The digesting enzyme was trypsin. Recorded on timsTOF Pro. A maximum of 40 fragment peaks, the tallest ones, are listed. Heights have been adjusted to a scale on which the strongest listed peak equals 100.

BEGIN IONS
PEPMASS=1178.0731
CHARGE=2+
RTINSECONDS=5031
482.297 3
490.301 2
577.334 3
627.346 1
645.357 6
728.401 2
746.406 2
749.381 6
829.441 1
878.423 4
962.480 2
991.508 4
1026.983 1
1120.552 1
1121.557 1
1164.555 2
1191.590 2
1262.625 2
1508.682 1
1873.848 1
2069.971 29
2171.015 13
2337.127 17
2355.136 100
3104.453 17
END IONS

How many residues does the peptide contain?
22 amino acid residues.

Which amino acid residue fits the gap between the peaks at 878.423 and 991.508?
The residue mass of leucine or isoleucine (L/I) is 113.084, which matches the gap of 113.085.

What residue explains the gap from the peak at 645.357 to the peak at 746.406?
Gap of 101.049 observed, consistent with residue mass 101.048 for threonine (T).

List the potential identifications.
IATPVYTTDMAAELEGDSPVFK - 0.99

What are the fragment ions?
2355.136: precursor+, 2069.971: y19+, 2171.015: y20+, 645.357: b6+, 749.381: y7+, 878.423: y8+, 991.508: y9+, 577.334: y5+, 482.297: b5+, 746.406: b7+, 1191.590: y11+, 490.301: y4+, 962.480: b9+, 1164.555: b11+, 1262.625: y12+, 728.401: b7-H2O+, 1508.682: y14+, 1121.557: y10+ isotope, 1873.848: y17+, 829.441: b8-H2O+, 1026.983: y19-NH3++, 627.346: b6-H2O+, 1120.552: y10+